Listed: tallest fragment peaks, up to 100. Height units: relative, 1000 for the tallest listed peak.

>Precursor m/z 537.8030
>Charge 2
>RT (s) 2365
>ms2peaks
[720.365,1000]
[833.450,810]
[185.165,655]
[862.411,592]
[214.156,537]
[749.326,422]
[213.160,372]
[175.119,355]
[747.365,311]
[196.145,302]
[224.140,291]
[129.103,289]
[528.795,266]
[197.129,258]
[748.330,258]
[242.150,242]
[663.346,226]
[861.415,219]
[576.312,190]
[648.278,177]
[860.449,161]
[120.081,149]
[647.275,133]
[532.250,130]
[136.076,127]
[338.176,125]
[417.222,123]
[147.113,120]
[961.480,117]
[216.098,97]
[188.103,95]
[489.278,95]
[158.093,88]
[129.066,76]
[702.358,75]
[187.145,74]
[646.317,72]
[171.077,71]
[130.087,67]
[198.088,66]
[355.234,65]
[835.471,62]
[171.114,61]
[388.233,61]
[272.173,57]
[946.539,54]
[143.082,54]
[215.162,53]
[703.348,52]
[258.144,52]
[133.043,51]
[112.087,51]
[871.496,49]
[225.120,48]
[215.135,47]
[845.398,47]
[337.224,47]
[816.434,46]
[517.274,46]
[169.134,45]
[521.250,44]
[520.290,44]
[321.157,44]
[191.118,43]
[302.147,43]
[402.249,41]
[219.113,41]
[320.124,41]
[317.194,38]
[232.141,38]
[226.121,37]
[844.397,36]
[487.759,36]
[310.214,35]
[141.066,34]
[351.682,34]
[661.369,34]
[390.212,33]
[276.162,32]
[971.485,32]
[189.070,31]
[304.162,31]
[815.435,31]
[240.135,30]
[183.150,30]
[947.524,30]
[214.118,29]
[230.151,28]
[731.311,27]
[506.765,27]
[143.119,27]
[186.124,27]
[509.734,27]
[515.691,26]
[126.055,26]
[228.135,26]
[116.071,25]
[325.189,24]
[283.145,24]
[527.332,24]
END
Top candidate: QLIGSSTAAAR
ID confidence: 90%
Modified residues: none
Molecular formula: C44H79N15O16
Calculated monoisotopic mass: 1073.5829 Da
Precursor error: +7.9 ppm
Matched intensity: 39%
Bonds covered: 9 of 10
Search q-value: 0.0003
Protein: Drebrin-like protein (A0A8R2M0I3)
Location: 251-261
Species: Bombyx mori
Neutral mass: 1073.591 Da
Peak annotations:
112.087: immonium R-NH3
158.093: y1-NH3+
175.119: y1+
214.118: internal-AAA
214.156: a2+
215.162: a2+ iso1
224.140: b2-H2O+
240.135: internal-IGS-H2O
242.150: b2+
258.144: internal-IGS
317.194: y3+
337.224: b3-H2O+
351.682: y8-H2O++
355.234: b3+
388.233: y4+
489.278: y5+
528.795: parent-H2O++
576.312: y6+
646.317: y7-NH3+
663.346: y7+
702.358: y8-H2O+
720.365: y8+
815.435: y9-H2O+
833.450: y9+
946.539: y10+
Further peaks fit a co-eluting peptide: NTITEDNLR (2+, m/z 538.27): b2+ 216.098, y3+ 402.249, y4+ 517.274, y6+ 747.365, y7+ 860.449

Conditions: Sample from Bombyx mori. Experimental condition: material: whole animal; time: pupa, day 3 post-pupation; stage: pupa. Digestion of the proteins employed trypsin. Spectra from Orbitrap Exploris 480, fragmentation method HCD.